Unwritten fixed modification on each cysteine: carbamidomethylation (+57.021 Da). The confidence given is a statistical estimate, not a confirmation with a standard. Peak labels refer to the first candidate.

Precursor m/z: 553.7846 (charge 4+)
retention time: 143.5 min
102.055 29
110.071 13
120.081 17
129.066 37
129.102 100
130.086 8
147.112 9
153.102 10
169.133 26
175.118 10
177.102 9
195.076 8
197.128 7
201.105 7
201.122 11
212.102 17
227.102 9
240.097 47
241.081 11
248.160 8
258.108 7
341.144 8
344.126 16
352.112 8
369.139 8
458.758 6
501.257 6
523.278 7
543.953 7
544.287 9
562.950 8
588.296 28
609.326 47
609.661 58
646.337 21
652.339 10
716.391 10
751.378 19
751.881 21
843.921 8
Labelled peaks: 102.055 = a1+, 129.102 = y1-H2O+, 130.086 = y1-NH3+, 147.112 = y1+, 240.097 = b2-H2O+, 241.081 = b2-NH3+, 248.160 = y2+, 258.108 = b2+, 341.144 = PEN internal, 344.126 = PMD internal, 369.139 = b3-H2O+, 458.758 = y8++, 501.257 = y13+++, 523.278 = y9++, 543.953 = y14+++, 544.287 = y14+++ isotope, 588.296 = y5+, 609.326 = y16+++, 609.661 = y16+++ isotope, 652.339 = y17+++, 716.391 = y6+, 751.378 = y13++, 751.881 = y13++ isotope
First choice: EQEPVKPMDLETVKPENTK (firm)
Modified residues: none | Monoisotopic mass: 2211.1093 Da | Intensity explained: 68% | Bond coverage: 10 of 18 | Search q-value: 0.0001 | Measured neutral mass: 2211.109 Da

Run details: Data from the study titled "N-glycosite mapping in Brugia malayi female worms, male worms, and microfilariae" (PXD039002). In terms of species, the sample is from Brugia malayi. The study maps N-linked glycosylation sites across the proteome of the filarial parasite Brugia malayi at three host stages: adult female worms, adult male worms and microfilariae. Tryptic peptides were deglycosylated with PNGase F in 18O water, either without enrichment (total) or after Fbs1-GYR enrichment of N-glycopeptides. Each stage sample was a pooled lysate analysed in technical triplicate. Recorded for this sample: material: whole worms; time: adult male; treatment: PNGase F deglycosylation in 18O water; extract: total tryptic peptides (no enrichment). Cleavage enzyme: trypsin. The instrument in this experiment was Q Exactive.